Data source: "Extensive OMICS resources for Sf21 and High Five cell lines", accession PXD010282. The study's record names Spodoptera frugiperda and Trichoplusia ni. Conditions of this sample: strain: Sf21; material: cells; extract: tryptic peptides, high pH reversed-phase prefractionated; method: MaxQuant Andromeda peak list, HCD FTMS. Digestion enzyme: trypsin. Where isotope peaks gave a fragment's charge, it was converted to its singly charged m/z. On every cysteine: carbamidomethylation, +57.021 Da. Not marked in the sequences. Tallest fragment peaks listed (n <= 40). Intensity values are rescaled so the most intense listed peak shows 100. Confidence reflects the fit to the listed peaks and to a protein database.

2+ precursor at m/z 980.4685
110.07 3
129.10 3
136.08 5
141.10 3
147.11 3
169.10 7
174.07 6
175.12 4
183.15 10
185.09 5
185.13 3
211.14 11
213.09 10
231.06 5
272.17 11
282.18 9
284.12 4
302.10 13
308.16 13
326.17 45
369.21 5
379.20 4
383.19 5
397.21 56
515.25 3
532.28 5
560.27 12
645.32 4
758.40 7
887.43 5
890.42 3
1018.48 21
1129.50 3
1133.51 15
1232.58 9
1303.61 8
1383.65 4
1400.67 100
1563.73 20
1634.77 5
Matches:
* DPLAYPAVDMELCNVPR, probability 0.99
Mods: only the fixed ones
Molecular formula: C85H134N22O27S2
Precursor mass error: -0.3 ppm
Matched intensity: 90%
Bond coverage: 13 of 16
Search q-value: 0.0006
Neutral mass: 1958.922 Da
Residues whose order the peaks leave open: D1-P2, C13-V15
Marked peaks: {"y_12": 1400.67, "b_4": 397.21, "b_3": 326.17, "y_8": 1018.48, "y_13": 1563.73, "y_9": 1133.51, "b_3-H2O": 308.16, "b_5": 560.27, "y_2": 272.17, "int PL": 211.14, "int PL-CO": 183.15, "b_2": 213.09, "y_10": 1232.58, "int PLA": 282.18, "y_11": 1303.61, "y_6": 758.40, "int PA": 169.10, "a_2": 185.09, "y_14": 1634.77, "y_7": 887.43, "int PAVD": 383.19, "a_4": 369.21, "immonium Y": 136.08, "a_5": 532.28, "b_4-H2O": 379.20, "y_12-NH3": 1383.65, "y_1": 175.12, "y_5": 645.32, "int PA-CO": 141.10, "int LA": 185.13}